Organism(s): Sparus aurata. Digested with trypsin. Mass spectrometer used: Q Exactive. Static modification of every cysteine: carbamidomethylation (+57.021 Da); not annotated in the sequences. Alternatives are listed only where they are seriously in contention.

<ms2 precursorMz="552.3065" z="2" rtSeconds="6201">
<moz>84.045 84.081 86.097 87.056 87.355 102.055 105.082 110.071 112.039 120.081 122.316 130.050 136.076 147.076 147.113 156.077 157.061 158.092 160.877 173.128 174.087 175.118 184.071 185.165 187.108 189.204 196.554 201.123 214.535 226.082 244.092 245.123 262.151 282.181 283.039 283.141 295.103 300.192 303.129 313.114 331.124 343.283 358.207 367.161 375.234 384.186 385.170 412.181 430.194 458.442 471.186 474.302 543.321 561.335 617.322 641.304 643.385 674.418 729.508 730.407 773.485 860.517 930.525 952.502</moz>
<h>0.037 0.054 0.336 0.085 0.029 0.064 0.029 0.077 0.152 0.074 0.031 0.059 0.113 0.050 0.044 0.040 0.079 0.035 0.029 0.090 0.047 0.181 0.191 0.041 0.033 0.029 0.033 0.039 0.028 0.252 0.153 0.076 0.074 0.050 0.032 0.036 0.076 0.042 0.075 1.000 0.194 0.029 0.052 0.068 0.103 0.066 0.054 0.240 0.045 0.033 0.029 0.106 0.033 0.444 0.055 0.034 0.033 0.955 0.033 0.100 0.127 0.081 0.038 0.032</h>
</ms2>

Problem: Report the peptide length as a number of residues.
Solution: The peptide has 10 residues.

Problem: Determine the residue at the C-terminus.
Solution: Arginine [R].

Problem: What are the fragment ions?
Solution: L/I immonium at 86.097, N immonium at 87.056, a1 at 102.055, b1 at 130.050, y1-NH3 at 158.092, int IS-CO at 173.128, y1 at 175.118, int SV at 187.108, int IS at 201.123, b2-H2O at 226.082, b2 at 244.092, y2-NH3 at 245.123, y2 at 262.151, int SVI-H2O at 282.181, int SVI at 300.192, a3 at 303.129, b3-H2O at 313.114, b3 at 331.124, y3-NH3 at 358.207, y3 at 375.234, b4-H2O at 412.181, b4 at 430.194, y4 at 474.302, y5-H2O at 543.321, y5 at 561.335, y6 at 674.418, y7 at 773.485, y8 at 860.517

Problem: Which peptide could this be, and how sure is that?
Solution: [Acetyl]-SNSVISVISR (prob. 99%)

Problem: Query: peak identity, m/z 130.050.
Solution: For m/z 130.050, the assignment is b1: the first residue (S), charge 1+.

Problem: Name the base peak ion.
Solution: Peak m/z 313.114 -> b3-H2O: the first 3 residues (SNS), charge 1+ after loss of water.

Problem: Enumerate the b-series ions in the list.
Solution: b1, b2, b3 and b4.